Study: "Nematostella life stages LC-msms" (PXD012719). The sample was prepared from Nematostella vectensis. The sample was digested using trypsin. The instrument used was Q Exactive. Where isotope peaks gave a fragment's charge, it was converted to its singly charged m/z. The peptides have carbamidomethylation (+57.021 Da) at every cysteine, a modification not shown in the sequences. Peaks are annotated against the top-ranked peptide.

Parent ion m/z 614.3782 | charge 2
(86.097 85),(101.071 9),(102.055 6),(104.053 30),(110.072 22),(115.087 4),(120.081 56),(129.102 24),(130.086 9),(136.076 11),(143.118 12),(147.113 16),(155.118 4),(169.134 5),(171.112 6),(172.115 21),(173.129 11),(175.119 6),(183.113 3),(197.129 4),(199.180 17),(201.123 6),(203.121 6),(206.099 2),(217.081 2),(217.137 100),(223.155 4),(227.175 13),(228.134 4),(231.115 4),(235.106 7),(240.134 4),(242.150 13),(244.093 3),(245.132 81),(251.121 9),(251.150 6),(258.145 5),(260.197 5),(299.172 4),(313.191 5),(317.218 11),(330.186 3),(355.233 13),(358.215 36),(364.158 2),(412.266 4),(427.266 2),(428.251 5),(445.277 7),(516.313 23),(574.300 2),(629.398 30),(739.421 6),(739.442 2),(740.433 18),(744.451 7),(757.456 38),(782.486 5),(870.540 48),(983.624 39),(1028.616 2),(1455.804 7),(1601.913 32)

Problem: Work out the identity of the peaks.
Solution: Imm-L/I at 86.097 | Imm-Q at 101.071 | Imm-M at 104.053 | y1-H2O+ at 129.102 | y1-NH3+ at 130.086 | internal-GL-CO at 143.118 | y1+ at 147.113 | internal-GL at 171.112 | internal-LL-CO at 199.180 | a2+ at 217.137 | internal-LL at 227.175 | internal-LQ at 242.150 | b2+ at 245.132 | y2+ at 260.197 | internal-QGL at 299.172 | y3+ at 317.218 | internal-LLQ at 355.233 | b3+ at 358.215 | y4-H2O+ at 427.266 | y4-NH3+ at 428.251 | y4+ at 445.277 | y5+ at 516.313 | y6+ at 629.398 | y7-NH3+ at 740.433 | y7+ at 757.456 | y8+ at 870.540 | y9+ at 983.624

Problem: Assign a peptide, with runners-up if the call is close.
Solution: MLLLQLAQGLK, 99%